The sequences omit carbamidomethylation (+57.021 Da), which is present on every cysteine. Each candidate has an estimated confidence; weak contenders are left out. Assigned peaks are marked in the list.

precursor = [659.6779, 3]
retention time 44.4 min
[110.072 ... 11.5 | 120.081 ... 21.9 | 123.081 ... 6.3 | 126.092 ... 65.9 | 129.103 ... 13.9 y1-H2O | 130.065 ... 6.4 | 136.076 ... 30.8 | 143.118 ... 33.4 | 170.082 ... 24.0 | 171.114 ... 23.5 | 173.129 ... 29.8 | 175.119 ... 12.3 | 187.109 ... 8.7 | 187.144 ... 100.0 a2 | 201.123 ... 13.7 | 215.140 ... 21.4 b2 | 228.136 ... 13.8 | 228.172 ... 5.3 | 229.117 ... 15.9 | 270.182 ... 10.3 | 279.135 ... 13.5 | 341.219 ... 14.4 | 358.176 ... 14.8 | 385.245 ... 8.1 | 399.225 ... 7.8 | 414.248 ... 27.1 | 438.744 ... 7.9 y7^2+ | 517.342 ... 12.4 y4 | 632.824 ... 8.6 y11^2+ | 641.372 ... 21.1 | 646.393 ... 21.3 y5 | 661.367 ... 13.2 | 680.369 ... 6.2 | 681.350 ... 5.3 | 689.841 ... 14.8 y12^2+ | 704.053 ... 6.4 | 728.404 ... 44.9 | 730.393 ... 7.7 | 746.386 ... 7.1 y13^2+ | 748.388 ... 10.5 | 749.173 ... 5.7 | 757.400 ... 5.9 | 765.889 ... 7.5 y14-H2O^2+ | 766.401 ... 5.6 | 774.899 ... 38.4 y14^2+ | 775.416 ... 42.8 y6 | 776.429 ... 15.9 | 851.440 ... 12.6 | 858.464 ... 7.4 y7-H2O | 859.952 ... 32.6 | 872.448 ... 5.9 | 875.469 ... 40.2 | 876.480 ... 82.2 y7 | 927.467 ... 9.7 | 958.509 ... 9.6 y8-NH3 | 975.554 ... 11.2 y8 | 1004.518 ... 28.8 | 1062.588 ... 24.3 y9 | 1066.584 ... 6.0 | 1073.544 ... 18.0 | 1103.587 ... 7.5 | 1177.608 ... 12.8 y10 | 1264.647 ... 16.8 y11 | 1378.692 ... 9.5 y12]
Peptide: TLK[+86.0004]GLNSDSVTEETLRK - 99%
Modified residues: malonylation on K3 | Molecular formula: C82H141N23O33 | Calculated mass: 1976.0062 Da | Error: +2.9 ppm | Matched intensity: 39% | From protein: Carbamoyl-phosphate synthase [ammonia], mitochondrial (Cps1, Q8C196) | Position in protein: 890-906 | Organism: Mus musculus | Measured neutral mass: 1976.012 Da | Residues the ladder does not order: T1-L2, T14-K17

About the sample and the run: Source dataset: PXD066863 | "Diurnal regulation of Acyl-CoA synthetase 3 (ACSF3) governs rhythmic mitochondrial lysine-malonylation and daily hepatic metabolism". The sample was obtained from Mus musculus. Conditions of this sample: material: liver; genotype: Acsf3 knockdown (sh-Acsf3); time: 21 hour; extract: anti-malonyl-lysine antibody enrichment; spike-in: heavy SILAC liver reference mix. The protease here was trypsin. Spectra were acquired by HCD fragmentation; the instrument was Orbitrap Exploris 480.